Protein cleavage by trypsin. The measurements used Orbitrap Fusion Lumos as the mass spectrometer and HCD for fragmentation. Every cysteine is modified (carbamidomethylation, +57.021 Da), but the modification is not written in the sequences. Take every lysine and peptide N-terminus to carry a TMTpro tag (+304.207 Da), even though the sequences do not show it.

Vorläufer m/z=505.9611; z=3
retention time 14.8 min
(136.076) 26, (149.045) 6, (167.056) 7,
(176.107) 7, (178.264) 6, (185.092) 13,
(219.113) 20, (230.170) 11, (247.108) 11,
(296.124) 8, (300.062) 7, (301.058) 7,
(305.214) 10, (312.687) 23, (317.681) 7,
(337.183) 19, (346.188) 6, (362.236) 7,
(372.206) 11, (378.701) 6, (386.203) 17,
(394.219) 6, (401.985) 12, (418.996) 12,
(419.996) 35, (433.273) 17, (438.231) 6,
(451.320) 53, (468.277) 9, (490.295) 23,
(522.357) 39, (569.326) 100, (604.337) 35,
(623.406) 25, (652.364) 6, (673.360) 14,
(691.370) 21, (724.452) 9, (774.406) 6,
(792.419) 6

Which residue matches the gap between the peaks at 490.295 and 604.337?
The residue mass of asparagine (N) is 114.043, which matches the gap of 114.042.

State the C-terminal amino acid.
Lysine, symbol K.

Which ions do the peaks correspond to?
451.320: y1
522.357: y2
604.337: b4
623.406: y3
490.295: b3
691.370: b5
433.273: b2
673.360: b5-H2O
305.214: whole tag
724.452: y4
362.236: b1
774.406: b6-H2O
792.419: b6

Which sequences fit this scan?
GAGNSTTTAK - almost certain

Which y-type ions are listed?
y1, y2, y3 and y4.

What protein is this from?
Glycerophosphocholine phosphodiesterase GPCPD1 (Gpcpd1, Q8C0L9), residues 328 to 337.

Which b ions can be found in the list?
b1, b2, b3, b4, b5 and b6.